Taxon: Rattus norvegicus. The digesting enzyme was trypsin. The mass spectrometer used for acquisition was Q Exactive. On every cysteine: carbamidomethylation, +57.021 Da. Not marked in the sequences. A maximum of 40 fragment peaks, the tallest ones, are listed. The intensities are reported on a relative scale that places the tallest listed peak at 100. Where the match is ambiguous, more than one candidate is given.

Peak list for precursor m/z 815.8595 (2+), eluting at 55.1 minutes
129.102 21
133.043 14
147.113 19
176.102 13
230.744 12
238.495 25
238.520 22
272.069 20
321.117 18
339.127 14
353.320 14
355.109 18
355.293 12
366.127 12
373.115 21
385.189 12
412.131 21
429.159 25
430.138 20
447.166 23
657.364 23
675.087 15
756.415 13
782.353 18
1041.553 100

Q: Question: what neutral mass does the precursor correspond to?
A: Using (m/z − 1.00728) × 2, the mass is 1629.704 Da.

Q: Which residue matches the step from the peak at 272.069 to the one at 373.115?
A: Observed 101.046, residue mass 101.048, matched to threonine (T).

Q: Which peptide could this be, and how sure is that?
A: [Gln->pyro-Glu]-QCTGCPGMVSFYIK
Assignment confidence: almost certain, 99%
Also possible: none

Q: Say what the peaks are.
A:
  147.11 y1
  657.36 y5
  756.42 y6
  1041.55 y9
  272.07 b2
  373.12 b3
  430.14 b4
  129.10 y1-H2O
  355.11 b3-H2O
  412.13 b4-H2O
  385.19 int PGMV
  133.04 imm. C(cam)

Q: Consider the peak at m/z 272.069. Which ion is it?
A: Peak m/z 272.069 -> b2: the first 2 residues (QC), charge 1+.

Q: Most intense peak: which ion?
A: m/z: 1041.553 | Ion: y9 | Description: the last 9 residues (PGMVSFYIK), charge 1+

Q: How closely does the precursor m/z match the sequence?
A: With a calculated m/z of 815.8568, the error comes to +3.4 ppm.